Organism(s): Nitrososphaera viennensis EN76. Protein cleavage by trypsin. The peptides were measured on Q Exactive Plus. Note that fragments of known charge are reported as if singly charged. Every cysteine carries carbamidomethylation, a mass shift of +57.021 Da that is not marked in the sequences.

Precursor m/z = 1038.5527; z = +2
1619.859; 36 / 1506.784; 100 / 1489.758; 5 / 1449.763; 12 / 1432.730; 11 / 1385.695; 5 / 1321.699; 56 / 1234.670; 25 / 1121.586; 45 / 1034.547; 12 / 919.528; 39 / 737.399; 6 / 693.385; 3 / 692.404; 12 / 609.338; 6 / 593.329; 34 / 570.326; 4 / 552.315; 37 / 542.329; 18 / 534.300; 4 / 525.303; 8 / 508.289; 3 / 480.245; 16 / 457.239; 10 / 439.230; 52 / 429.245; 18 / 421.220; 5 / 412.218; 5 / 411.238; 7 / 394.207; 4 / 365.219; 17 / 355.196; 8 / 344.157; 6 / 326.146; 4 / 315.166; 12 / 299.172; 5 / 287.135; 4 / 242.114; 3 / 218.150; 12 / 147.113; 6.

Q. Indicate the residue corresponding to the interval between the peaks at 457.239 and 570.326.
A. The residue matching the gap of 113.087 is leucine or isoleucine (L/I), residue mass 113.084.

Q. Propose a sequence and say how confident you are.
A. GAGTGLLGQSLSDGGLVLDFAK, probability 99%

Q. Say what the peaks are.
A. 147.113 is y1; 218.150 is y2; 287.135 is b4; 299.172 is internal LGQ; 326.146 is b5-H2O; 344.157 is b5; 365.219 is y3; 429.245 is a6; 439.230 is b6-H2O; 457.239 is b6; 480.245 is y4; 542.329 is a7; 552.315 is b7-H2O; 570.326 is b7; 593.329 is y5; 609.338 is b8-H2O; 692.404 is y6; 737.399 is b9-H2O; 919.528 is y9; 1034.547 is y10; 1121.586 is y11; 1234.670 is y12; 1321.699 is y13; 1432.730 is y14-NH3; 1449.763 is y14; 1489.758 is y15-NH3; 1506.784 is y15; 1619.859 is y16

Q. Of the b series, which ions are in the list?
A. b4, b5, b6 and b7.

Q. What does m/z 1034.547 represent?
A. m/z 1034.547, ion y10, the last 10 residues (DGGLVLDFAK), charge 1+.

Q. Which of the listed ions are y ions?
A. y1, y2, y3, y4, y5, y6, y9, y10, y11, y12, y13, y14, y15 and y16.

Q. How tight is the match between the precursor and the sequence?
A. m/z (calc) = 1038.5522; error = +0.5 ppm.